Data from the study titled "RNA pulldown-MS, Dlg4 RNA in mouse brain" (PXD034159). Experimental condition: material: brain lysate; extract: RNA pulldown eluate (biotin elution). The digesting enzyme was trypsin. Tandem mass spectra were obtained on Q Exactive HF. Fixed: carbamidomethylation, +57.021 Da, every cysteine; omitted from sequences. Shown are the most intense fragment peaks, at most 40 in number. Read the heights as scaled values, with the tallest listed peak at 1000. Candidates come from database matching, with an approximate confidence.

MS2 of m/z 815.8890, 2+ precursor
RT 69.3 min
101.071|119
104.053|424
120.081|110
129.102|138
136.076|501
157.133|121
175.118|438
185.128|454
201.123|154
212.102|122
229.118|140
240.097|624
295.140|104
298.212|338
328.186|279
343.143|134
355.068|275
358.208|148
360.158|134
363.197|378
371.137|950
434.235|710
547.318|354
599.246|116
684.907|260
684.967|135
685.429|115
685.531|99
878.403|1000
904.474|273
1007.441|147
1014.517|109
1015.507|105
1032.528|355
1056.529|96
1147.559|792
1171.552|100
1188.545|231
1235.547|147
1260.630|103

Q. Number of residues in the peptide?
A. The peptide is 14 residues long.

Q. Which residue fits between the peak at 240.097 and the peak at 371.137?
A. The spacing comes out at 131.040. That corresponds to methionine (M), residue mass 131.040.

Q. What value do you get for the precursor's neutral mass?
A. The expression (m/z − 1.00728) × 2 evaluates to 1629.763 Da.

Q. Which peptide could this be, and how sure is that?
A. [Gln->pyro-Glu]-QQMLDQDELLASTR
Conf.: 0.99
Not ruled out: none found

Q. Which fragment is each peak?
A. 371.137 -> b3 | 1147.559 -> y10 | 434.235 -> y4 | 240.097 -> b2 | 185.128 -> internal LA | 175.118 -> y1 | 104.053 -> immonium M | 363.197 -> y3 | 1032.528 -> y9 | 547.318 -> y5 | 298.212 -> internal LLA | 904.474 -> y8 | 201.123 -> internal LD-CO | 229.118 -> internal LD | 360.158 -> internal MLD | 343.143 -> a3 | 212.102 -> a2 | 157.133 -> internal LA-CO | 101.071 -> immonium Q | 599.246 -> b5 | 1014.517 -> y9-H2O | 1015.507 -> y9-NH3 | 1260.630 -> y11

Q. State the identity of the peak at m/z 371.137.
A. m/z 371.137 is b3: the first 3 residues (QQM), charge 1+.